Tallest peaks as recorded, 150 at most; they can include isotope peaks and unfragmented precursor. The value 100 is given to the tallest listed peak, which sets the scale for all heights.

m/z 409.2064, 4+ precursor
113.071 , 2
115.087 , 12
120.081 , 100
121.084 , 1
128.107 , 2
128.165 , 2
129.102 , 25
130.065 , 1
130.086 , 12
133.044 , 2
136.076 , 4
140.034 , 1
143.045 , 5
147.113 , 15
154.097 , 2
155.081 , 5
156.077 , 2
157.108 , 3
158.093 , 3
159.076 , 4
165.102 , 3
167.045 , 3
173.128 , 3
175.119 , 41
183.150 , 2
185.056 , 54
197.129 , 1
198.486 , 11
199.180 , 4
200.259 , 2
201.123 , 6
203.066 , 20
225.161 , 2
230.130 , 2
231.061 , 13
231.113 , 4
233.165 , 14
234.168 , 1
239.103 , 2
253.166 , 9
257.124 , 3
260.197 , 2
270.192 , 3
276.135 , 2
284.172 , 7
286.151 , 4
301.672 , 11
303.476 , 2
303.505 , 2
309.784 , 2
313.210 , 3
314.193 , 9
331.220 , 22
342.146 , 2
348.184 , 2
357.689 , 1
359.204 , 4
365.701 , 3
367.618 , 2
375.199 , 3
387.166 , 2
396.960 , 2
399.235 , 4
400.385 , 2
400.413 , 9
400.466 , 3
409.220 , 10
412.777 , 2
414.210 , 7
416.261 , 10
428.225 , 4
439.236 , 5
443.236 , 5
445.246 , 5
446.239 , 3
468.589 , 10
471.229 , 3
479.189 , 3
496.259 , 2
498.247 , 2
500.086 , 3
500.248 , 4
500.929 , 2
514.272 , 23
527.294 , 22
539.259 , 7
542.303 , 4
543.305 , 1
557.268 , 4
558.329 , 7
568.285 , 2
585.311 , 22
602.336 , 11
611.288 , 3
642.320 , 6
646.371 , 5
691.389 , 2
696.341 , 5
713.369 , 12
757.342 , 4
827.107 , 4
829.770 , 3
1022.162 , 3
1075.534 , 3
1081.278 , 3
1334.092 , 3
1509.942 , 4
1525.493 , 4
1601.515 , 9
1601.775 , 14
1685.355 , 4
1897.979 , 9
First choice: DDLREQFQAAERR
Certainty: 0.99
Mass error: -0.2 ppm
Matched intensity: 47%
Bond coverage: 7 of 12
Peaks accounted for: imm. F 120.081, imm. F 13C 121.084, y1-H2O+ 157.108, y1-NH3+ 158.093, y1+ 175.119, a2+ 203.066, b2+ 231.061, internal-LR 270.192, internal-QF 276.135, internal-RE 286.151, y5++ 301.672, y2-H2O+ 313.210, y2-NH3+ 314.193, y2+ 331.220, y6++ 365.701, internal-LRE 399.235, internal-REQ 414.210, internal-AAER 428.225, y7++ 439.236, y3-NH3+ 443.236, y11+++ 468.589, b4+ 500.248, y4-NH3+ 514.272, internal-LREQ 527.294, y5-NH3+ 585.311, y5+ 602.336, y6-NH3+ 713.369, b6+ 757.342

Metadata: In terms of species, the sample is from Schistosoma mansoni. Conditions of this sample: material: esophageal fragment; time: adult, 45 days after mouse infection. Proteins were cut into peptides with trypsin.